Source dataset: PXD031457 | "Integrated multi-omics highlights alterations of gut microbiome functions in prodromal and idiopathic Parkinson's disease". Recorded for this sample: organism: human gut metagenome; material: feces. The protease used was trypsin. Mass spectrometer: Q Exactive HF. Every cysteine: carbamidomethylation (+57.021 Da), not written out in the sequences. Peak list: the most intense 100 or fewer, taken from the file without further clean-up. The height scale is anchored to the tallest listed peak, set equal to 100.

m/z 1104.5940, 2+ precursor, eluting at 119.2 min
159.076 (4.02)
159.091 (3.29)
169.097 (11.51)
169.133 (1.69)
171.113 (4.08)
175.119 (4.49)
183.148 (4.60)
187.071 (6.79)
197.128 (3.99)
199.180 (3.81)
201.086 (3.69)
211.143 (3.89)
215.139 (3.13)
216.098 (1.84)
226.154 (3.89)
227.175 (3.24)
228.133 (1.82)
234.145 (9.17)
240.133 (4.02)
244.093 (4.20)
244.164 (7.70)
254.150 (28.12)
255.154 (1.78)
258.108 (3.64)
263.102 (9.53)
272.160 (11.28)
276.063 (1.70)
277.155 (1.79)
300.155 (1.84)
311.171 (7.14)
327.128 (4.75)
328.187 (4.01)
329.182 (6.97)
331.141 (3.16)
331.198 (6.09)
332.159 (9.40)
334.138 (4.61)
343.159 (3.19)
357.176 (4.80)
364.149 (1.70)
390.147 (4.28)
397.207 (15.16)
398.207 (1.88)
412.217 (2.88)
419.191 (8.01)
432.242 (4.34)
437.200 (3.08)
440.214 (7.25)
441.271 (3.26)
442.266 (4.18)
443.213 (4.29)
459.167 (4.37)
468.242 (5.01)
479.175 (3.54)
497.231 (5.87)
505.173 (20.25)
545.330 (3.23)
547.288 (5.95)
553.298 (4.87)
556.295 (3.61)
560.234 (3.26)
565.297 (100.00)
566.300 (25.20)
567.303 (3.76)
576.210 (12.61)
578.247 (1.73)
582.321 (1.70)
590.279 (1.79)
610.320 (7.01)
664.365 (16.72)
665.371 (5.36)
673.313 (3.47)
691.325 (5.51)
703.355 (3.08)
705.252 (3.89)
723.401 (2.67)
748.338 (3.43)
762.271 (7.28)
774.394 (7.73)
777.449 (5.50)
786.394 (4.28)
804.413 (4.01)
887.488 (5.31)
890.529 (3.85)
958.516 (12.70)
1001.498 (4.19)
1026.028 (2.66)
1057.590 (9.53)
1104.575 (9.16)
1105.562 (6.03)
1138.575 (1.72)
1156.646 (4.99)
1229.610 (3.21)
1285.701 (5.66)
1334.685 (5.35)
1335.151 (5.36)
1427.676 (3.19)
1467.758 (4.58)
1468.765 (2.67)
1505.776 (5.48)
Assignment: GTIIGEGITFDDVLLVPAYSK - 0.98
Modified residues: none; Formula: C102H162N22O32; Monoisotopic mass: 2207.1726 Da; Precursor error: +0.4 ppm; Explained intensity: 49%; Bond coverage: 11 of 20; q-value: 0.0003; Order not fixed by the main ion series: G1-T2, I4-G5, E6-I8, T9-V13, S20-K21
Annotated peaks: 565.297 y5, 254.150 b3-H2O, 566.300 y5 iso1, 664.365 y6, 397.207 y3, 272.160 b3, 332.159 int. PAY, 234.145 y2, 419.191 int. PAYS, 244.164 a3, 610.320 b7-H2O, 547.288 y5-H2O, 777.449 y7, 665.371 y6 iso1, 468.242 y4, 553.298 b6-H2O, 357.176 int. IGEG, 1467.758 y13, 443.213 int. DDVL, 244.093 int. GEG, 442.266 b5, 159.076 b2, 328.187 int. DVL, 890.529 y8, 567.303 y5 iso2, 479.175 int. TFDD, 441.271 int. DVLL, 723.401 b8-H2O, 1468.765 y13 iso1, 398.207 y3 iso1, 300.155 int. IGE, 255.154 b3-H2O iso1, 364.149 int. TFD